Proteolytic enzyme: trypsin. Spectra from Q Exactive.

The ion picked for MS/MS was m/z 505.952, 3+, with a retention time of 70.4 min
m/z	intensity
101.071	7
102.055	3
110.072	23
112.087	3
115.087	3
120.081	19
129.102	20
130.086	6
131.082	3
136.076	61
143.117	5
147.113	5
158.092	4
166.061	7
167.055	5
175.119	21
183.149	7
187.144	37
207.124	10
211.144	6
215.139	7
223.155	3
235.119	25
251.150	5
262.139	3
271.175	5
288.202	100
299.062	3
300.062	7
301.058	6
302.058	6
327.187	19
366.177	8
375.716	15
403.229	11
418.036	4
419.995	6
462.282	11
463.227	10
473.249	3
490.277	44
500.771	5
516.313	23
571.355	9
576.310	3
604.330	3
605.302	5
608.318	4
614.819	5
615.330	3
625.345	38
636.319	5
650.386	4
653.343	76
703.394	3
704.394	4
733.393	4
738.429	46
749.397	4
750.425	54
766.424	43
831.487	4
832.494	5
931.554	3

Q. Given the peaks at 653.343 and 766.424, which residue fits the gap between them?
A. Gap 113.081: leucine or isoleucine (L/I), residue mass 113.084.

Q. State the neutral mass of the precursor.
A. Result 1514.834 Da; calc: (m/z − 1.00728) × 3.

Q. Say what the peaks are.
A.
y1 +R: 175.119
y2 +L: 288.202
y3 +D: 403.229
y4 +L: 516.313
y5++ +H: 327.187
y6 +P: 750.425
y6++: 375.716
b4: 490.277
b5 +Y: 653.343
b6 +L: 766.424
b8++ +PH: 500.771
y1-NH3: 158.092
y2-NH3: 271.175
y6-NH3: 733.393
b4-NH3: 473.249
b5-NH3: 636.319
b6-NH3: 749.397
a4: 462.282
a5: 625.345
a6: 738.429
LP-CO internal: 183.149
PH-CO internal: 207.124
LP internal: 211.144
HL-CO internal: 223.155
PH internal: 235.119
HL internal: 251.150
HLD internal: 366.177
PHLD internal: 463.227
PHLDL internal: 576.310
imm(H): 110.072
imm(R-NH3): 112.087
imm(Y): 136.076

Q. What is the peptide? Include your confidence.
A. RLGYYLPHLDLR
Est. probability: 0.99

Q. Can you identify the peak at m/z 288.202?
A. Identity of m/z 288.202: y2 - the last 2 residues (LR), charge 1+.

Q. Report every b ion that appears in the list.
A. b4, b5, b6 and b8.

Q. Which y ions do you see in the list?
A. y1, y2, y3, y4, y5 and y6.